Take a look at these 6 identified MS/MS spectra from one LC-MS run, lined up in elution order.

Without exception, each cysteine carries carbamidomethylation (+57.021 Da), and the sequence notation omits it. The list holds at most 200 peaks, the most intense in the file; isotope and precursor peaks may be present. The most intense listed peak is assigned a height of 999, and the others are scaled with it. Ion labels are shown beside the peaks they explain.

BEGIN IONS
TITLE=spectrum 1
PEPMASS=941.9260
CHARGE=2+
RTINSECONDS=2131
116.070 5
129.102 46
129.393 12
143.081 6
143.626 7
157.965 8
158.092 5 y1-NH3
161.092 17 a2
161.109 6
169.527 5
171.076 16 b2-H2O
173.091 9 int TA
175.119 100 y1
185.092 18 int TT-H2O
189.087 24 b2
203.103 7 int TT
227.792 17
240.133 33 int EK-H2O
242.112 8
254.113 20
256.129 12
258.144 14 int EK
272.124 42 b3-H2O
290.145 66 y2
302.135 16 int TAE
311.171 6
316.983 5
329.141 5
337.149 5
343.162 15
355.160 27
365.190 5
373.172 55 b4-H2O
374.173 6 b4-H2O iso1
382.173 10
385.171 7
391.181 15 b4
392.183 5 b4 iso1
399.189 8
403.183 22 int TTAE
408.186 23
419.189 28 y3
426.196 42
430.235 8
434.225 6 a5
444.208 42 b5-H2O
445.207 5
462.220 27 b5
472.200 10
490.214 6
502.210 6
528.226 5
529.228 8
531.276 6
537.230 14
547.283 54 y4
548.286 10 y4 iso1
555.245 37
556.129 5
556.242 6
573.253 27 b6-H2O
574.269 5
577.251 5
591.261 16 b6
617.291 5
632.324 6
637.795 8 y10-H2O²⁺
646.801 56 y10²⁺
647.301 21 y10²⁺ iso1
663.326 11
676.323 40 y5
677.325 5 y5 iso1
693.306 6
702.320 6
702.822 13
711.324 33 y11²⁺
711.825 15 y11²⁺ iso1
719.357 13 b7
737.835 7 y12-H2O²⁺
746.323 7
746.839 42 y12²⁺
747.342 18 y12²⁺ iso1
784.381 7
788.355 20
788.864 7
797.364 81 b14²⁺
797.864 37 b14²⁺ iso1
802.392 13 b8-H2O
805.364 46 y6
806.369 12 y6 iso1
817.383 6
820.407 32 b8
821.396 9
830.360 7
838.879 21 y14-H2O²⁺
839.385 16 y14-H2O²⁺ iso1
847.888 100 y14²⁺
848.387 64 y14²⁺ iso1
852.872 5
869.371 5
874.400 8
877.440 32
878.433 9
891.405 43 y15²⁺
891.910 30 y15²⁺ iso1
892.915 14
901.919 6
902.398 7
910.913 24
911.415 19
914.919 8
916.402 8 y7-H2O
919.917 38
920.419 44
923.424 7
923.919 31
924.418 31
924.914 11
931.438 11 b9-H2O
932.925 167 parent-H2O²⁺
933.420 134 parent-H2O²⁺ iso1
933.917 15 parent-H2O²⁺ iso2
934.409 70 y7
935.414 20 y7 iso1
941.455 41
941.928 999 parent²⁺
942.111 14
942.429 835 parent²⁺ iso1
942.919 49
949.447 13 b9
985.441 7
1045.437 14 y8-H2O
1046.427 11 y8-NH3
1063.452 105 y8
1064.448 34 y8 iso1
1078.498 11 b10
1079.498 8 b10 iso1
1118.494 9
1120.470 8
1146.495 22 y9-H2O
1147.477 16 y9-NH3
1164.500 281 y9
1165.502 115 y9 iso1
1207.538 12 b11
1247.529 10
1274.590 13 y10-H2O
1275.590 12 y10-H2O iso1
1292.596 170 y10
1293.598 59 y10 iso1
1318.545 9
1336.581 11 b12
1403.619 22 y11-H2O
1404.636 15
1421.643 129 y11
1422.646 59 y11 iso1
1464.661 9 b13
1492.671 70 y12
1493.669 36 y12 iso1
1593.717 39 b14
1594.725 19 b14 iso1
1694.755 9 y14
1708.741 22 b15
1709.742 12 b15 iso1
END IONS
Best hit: TSTTAEKTEEEEKEDR
Est. probability: 99%
Monoisotopic mass: 1881.8440 Da
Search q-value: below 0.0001
Protein: ATP-dependent RNA helicase DDX19A (Ddx19a, Q61655)
Observed mass: 1881.837 Da

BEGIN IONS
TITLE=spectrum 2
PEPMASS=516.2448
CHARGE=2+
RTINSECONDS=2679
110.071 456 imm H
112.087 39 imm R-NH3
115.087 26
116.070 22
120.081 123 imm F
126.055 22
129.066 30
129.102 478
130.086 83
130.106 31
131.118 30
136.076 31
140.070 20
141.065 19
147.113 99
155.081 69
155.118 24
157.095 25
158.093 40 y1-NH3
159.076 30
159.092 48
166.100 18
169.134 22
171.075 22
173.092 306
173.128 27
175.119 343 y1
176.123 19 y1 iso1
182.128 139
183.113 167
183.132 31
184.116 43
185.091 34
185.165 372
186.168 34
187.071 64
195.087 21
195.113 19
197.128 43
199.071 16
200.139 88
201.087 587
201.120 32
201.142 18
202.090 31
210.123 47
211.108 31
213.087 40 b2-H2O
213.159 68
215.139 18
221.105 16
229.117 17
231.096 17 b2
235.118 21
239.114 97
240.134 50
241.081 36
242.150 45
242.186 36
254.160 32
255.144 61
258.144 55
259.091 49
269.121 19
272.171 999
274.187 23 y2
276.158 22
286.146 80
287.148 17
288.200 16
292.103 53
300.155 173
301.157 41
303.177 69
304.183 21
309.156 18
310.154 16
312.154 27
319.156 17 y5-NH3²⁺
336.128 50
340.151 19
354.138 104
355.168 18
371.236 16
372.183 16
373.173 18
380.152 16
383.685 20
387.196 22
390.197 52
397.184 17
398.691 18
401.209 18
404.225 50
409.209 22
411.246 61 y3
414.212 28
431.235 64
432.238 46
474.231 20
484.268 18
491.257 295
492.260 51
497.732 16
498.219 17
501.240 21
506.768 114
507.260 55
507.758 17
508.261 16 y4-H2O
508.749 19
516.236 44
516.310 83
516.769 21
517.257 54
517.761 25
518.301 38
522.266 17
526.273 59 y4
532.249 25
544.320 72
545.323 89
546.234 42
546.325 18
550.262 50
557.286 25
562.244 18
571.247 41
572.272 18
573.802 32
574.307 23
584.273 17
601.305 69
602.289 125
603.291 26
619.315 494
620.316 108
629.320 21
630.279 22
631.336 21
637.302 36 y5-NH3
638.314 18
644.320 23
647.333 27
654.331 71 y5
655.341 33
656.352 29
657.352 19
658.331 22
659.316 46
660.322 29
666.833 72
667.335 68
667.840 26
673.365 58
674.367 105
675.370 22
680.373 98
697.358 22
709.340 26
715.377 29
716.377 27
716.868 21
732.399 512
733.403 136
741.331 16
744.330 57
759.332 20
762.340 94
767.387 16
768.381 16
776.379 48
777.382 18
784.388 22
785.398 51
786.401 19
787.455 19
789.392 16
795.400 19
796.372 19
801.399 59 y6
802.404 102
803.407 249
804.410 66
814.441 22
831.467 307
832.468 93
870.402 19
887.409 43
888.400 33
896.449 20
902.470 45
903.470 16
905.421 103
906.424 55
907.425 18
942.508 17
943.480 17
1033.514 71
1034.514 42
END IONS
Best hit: ETFQDHVR
Est. probability: 90%
Monoisotopic mass: 1030.4832 Da
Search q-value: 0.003
Protein: TNF receptor-associated factor 2 (Traf2, P39429)
Observed mass: 1030.475 Da

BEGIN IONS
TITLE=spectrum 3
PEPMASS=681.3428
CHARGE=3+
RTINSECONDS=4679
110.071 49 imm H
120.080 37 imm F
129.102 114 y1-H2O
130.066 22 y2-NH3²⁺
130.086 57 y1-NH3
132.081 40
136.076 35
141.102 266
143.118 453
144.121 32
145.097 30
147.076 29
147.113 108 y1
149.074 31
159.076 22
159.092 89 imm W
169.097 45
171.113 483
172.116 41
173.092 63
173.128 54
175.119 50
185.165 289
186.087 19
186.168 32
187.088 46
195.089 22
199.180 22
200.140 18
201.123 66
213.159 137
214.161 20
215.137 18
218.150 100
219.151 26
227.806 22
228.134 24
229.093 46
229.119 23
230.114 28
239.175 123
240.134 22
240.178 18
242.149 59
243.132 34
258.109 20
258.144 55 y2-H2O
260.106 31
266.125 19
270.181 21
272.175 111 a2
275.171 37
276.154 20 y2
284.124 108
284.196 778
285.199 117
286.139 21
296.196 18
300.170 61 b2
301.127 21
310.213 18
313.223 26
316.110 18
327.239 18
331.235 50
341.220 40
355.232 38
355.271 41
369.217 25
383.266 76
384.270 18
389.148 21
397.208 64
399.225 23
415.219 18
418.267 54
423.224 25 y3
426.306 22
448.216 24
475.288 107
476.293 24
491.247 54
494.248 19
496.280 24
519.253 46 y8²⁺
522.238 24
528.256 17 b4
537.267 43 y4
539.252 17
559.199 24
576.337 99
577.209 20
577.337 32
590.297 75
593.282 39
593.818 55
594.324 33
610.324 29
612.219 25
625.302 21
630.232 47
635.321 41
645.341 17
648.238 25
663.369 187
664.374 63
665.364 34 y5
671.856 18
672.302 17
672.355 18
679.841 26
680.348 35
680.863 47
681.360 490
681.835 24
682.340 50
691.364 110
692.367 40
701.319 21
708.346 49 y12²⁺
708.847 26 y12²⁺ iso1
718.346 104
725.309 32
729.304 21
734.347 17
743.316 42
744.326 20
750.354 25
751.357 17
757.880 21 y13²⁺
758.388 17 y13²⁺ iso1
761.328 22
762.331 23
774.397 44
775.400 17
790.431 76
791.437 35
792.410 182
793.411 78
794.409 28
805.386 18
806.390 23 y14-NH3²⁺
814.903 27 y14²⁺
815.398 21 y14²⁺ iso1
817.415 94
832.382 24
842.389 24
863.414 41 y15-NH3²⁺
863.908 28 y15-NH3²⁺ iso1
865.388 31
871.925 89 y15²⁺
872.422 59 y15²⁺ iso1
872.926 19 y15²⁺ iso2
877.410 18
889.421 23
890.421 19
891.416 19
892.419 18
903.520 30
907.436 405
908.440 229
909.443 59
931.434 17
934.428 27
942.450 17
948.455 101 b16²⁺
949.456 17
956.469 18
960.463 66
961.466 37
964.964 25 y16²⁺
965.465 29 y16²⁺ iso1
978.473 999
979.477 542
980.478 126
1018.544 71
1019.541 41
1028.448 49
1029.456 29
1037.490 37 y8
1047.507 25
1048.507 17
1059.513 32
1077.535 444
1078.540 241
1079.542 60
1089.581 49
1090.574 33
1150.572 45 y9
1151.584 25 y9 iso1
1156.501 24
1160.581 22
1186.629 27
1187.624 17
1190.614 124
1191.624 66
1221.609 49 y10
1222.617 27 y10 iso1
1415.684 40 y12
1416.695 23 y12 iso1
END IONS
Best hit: LWNNVGHALENEKNFEK
Est. probability: 90%
Monoisotopic mass: 2041.0017 Da
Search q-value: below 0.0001
Protein: Protein O-mannosyl-transferase TMTC3 (Tmtc3, Q8BRH0)
Observed mass: 2041.007 Da
Probably co-isolated: MQEVVANLQYDDGSGMKR [z=3] - 175.119 y1; 260.106 b2; 389.148 b3; 750.354 y7; 1028.448 y9; 1156.501 y10

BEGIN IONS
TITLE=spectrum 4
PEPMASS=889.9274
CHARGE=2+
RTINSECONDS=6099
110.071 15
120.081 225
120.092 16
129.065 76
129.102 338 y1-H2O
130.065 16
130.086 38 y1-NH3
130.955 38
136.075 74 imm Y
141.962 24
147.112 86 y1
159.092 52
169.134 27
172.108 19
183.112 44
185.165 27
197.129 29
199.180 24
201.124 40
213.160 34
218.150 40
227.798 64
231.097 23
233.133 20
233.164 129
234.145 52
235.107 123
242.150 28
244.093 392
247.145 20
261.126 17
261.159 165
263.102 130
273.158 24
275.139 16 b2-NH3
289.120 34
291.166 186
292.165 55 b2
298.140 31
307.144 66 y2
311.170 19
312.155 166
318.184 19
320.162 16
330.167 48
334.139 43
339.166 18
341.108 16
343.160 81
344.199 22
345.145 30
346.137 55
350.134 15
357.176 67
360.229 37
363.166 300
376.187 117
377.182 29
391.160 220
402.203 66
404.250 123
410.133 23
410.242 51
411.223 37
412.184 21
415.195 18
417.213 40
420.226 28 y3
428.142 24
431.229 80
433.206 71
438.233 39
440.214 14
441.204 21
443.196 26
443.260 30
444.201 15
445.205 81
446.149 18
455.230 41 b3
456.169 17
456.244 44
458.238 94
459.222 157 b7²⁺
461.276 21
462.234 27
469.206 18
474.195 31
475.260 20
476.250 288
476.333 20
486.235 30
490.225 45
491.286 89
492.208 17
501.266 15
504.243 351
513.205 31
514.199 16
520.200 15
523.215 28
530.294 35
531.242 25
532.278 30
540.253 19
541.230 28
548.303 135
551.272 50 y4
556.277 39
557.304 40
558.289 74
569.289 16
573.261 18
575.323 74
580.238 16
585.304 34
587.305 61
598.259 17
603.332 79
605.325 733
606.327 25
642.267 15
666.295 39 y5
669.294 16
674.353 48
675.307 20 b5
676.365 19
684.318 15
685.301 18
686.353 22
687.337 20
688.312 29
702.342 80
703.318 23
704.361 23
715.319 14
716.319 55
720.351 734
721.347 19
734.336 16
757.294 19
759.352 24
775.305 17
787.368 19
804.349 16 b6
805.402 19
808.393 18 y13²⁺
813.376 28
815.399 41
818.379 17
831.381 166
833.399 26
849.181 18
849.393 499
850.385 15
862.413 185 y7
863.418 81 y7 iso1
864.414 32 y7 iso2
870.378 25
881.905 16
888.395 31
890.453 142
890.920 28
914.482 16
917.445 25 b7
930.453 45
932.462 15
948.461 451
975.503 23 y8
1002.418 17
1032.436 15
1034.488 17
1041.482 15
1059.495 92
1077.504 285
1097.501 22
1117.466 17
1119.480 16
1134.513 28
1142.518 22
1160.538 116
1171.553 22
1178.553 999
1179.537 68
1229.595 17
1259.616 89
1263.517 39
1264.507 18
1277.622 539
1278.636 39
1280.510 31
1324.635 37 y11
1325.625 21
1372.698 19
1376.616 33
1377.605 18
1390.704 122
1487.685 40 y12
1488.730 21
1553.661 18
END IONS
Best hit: YKYGYEIPVDMLCK
Est. probability: 90%
Monoisotopic mass: 1777.8419 Da
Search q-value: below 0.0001
Protein: Proteasome subunit alpha type-6 (Psma6, Q9QUM9)
Observed mass: 1777.840 Da

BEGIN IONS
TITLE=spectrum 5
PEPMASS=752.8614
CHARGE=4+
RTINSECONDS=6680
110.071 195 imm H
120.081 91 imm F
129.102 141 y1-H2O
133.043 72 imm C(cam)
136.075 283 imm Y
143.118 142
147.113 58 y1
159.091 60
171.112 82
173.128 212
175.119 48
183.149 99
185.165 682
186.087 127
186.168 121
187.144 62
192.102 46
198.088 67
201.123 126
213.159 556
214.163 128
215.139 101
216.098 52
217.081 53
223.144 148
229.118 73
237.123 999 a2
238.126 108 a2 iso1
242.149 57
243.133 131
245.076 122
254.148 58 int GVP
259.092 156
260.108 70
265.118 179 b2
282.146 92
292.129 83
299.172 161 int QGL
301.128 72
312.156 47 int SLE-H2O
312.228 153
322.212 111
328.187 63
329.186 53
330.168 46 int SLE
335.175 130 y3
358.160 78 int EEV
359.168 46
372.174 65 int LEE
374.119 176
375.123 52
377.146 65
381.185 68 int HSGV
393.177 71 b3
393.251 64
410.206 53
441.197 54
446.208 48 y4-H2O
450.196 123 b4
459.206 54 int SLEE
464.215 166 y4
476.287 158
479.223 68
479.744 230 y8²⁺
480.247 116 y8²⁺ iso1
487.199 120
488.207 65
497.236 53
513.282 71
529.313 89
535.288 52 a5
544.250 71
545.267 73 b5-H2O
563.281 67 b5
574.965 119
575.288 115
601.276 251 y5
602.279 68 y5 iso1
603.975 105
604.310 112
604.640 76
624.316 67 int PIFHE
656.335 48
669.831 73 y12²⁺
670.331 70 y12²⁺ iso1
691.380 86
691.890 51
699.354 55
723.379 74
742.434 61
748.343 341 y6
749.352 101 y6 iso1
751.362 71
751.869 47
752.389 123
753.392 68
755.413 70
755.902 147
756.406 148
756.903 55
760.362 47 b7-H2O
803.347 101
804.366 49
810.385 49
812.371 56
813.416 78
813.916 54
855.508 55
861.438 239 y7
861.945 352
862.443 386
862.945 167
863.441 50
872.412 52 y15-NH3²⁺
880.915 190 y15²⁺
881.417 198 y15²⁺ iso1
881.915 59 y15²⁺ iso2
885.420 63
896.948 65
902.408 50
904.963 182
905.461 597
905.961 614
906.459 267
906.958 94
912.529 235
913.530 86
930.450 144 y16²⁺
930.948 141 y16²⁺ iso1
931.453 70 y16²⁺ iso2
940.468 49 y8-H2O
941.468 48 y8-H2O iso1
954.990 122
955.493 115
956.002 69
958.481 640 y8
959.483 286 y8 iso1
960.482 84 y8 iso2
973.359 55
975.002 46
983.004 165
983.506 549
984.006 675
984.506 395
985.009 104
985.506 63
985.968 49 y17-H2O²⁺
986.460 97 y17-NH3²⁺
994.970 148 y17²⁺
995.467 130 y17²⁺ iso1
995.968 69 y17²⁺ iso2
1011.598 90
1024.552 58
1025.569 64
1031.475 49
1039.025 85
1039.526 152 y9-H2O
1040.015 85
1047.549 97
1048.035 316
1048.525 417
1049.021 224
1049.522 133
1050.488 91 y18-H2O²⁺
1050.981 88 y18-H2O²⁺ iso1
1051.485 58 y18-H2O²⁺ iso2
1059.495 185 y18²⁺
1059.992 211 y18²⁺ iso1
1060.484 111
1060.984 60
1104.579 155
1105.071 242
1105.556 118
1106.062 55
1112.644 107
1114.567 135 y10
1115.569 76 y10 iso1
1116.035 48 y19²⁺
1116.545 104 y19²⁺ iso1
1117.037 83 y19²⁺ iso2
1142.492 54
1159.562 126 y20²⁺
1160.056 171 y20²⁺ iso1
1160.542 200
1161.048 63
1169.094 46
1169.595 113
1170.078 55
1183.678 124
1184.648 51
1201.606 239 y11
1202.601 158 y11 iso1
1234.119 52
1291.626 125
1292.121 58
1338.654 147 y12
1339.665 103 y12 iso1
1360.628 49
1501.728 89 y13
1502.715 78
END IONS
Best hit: TYQGLQSLEEVCVYHSGVPIFHEGMK
Est. probability: 99%
Monoisotopic mass: 3007.4208 Da
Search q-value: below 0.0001
Protein: Cysteine and histidine-rich domain-containing protein 1 (Chordc1, Q9D1P4)
Observed mass: 3007.416 Da

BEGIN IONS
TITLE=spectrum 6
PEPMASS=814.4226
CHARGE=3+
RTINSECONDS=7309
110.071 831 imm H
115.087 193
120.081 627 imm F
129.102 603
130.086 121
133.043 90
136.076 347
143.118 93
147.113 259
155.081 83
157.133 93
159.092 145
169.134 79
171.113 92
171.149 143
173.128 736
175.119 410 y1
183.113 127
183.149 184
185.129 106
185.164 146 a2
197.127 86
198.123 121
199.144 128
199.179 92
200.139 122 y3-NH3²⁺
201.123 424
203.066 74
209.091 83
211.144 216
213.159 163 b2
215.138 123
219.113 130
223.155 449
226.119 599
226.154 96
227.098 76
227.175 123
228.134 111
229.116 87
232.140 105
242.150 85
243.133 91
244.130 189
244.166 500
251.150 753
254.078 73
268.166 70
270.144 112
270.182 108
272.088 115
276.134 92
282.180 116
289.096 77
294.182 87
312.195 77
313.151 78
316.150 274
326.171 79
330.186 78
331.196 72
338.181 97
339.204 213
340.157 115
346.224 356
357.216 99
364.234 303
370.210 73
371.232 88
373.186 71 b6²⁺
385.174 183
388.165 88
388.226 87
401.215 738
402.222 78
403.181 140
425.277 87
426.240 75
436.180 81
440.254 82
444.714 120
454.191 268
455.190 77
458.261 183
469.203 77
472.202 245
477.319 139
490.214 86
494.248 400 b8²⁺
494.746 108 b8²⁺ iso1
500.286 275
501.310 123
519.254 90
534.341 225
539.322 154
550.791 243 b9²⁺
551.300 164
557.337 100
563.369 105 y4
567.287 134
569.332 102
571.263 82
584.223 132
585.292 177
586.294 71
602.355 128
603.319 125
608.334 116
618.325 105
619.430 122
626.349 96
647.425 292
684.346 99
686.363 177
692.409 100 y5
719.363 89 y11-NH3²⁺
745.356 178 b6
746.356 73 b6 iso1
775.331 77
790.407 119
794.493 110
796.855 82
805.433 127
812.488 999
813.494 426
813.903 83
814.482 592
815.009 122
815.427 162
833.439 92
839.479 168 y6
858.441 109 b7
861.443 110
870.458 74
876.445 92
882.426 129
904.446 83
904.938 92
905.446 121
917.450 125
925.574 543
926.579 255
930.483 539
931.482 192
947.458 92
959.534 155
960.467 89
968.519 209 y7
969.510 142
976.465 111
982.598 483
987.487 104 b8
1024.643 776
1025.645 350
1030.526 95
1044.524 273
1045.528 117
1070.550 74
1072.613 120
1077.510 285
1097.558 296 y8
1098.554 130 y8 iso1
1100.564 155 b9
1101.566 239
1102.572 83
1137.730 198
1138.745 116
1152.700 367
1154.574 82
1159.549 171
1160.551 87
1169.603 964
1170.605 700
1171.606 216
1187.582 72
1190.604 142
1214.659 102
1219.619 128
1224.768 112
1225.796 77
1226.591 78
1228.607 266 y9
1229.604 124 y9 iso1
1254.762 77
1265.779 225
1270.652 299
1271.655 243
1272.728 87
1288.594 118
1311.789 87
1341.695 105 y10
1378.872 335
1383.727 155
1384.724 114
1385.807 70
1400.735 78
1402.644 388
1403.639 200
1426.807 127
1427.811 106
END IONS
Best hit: VLHEEHIELLMEEFEFLKR
Est. probability: 99%
Monoisotopic mass: 2440.2461 Da
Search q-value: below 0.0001
Protein: Biliverdin reductase A (Blvra, Q9CY64)
Observed mass: 2440.246 Da
Probably co-isolated: SIDSSIVLPLTLGSPK [z=2] - 147.113 y1; 201.123 b2; 244.166 y2; 316.150 b3; 331.196 y3; 403.181 b4; 490.214 b5; 812.488 y8; 925.574 y9; 1024.643 y10; 1137.730 y11; 1311.789 y13; 1426.807 y14

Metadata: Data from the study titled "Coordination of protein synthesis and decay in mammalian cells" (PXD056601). The sample was taken from Mus musculus. Peptides were produced with trypsin as the protease. Data were collected with HCD fragmentation on Orbitrap Exploris 480.